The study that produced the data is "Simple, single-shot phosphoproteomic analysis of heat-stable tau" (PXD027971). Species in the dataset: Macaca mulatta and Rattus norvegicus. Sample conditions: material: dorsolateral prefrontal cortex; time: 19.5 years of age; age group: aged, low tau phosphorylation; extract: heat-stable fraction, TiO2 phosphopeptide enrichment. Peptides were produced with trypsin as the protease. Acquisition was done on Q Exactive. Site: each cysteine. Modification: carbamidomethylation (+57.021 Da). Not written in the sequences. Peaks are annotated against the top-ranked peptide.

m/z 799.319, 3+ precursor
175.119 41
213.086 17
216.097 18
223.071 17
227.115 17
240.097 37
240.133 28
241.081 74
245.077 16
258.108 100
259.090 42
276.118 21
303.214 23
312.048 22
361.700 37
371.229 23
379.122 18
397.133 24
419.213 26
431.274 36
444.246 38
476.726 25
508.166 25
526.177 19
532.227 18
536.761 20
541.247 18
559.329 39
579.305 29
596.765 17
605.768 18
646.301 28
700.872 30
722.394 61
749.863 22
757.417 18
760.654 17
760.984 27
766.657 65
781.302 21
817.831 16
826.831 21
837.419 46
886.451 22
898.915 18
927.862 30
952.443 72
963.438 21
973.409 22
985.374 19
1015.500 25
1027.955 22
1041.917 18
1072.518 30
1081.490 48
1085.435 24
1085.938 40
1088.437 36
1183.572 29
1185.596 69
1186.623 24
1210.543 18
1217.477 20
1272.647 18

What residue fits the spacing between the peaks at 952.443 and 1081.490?
The gap is 129.047, which matches glutamate (E), residue mass 129.043.

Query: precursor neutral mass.
2394.935 Da, the result of (m/z minus 1.00728) times 3.

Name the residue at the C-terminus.
R (arginine).

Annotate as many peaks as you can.
y1 at 175.119 | internal-EE-H2O at 241.081 | internal-DE at 245.077 | internal-EE at 259.090 | y2 at 303.214 | y5++ at 361.700 | y6++ at 419.213 | y3 at 431.274 | b4 at 444.246 | y7++ at 476.726 | y8++ at 541.247 | y4 at 559.329 | y9-H2O++ at 596.765 | y9++ at 605.768 | b6 at 646.301 | y5 at 722.394 | p-H3PO4+++ at 766.657 | y13-H3PO4++ at 826.831 | y6 at 837.419 | y15-H3PO4++ at 927.862 | y7 at 952.443 | b9-H3PO4 at 973.409 | y16-H3PO4++ at 985.374 | y17-H3PO4++ at 1041.917 | y8 at 1081.490 | y18-H3PO4++ at 1085.435 | y18-H3PO4++ isotope at 1085.938 | b10-H3PO4 at 1088.437 | y9 at 1210.543 | b11-H3PO4 at 1217.477

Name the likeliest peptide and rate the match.
KSLDSDES[Phospho]EDEEDDYQQKR [near certain]

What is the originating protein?
PDGFA associated protein 1 (PDAP1, F7BKG0, Macaca mulatta), residues 66 to 84.

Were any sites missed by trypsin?
2, located after K1 and K18.